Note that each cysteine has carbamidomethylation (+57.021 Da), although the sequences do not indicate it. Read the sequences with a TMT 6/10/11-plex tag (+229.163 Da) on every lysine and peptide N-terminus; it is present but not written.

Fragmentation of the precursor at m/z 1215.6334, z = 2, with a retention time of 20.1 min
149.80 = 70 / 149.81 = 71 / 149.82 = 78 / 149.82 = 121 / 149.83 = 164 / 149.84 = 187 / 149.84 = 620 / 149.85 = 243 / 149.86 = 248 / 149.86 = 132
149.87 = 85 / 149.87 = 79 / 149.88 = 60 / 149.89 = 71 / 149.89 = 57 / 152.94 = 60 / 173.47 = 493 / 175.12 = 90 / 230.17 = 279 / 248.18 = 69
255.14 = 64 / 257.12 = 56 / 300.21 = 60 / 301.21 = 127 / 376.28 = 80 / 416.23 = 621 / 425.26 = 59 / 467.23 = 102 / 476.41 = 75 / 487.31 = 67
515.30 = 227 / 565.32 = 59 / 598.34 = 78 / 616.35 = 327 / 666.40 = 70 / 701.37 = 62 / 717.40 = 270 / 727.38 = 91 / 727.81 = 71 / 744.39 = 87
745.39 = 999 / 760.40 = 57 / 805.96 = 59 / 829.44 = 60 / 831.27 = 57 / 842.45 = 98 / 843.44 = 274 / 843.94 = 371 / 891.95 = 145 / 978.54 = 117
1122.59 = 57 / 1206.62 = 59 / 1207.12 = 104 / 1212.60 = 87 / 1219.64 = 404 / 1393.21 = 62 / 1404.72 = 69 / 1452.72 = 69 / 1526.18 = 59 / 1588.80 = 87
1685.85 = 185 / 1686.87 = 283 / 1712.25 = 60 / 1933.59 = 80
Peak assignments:
- y1+, 175.12
- intact tag, 230.17
- y2-NH3+, 255.14
- b1+, 301.21
- b2+, 416.23
- int(PPSGQ), 467.23
- a3+, 487.31
- b3+, 515.30
- b4-H2O+, 598.34
- b4+, 616.35
- y6+, 666.40
- a5+, 717.40
- b5-H2O+, 727.38
- b5+, 745.39
- b6+, 842.45
- y18++, 843.44
- y18++ M+1, 843.94
- y10+, 978.54
- y12+, 1122.59
- parent-H2O++, 1206.62
- parent-NH3++, 1207.12
- y13+, 1219.64
- y15+, 1404.72
- b13+, 1452.72
- y17+, 1588.80
- y18+, 1685.85
- y18+ M+1, 1686.87
Possible identities: {"ADVTEPPSGQPGSPSGAPTPVPR": "secure"}
Molecular formula: C102[13C]4H169N28[15N]O36 | Calculated mass: 2429.2390 Da | Precursor error: +5.5 ppm | Explained intensity: 57% | Bond coverage: 12 of 22 | Protein: 2-dehydropantoate 2-reductase-like protein (CTHT_0012750, G0S190) | Measured neutral mass: 2429.252 Da

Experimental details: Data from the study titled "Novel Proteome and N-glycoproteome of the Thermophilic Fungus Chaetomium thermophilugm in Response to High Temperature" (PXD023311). The biological source of the sample is Thermochaetoides thermophila. The sample: strain: CGMCC 3.17990; material: mycelium; medium: CCM medium; time: 3 days growth; temperature: 30, 50 and 55 °C mixed in one TMT set; fraction: 4. Digested with trypsin. The fragmentation method was HCD, and the measurements were made on Q Exactive Plus.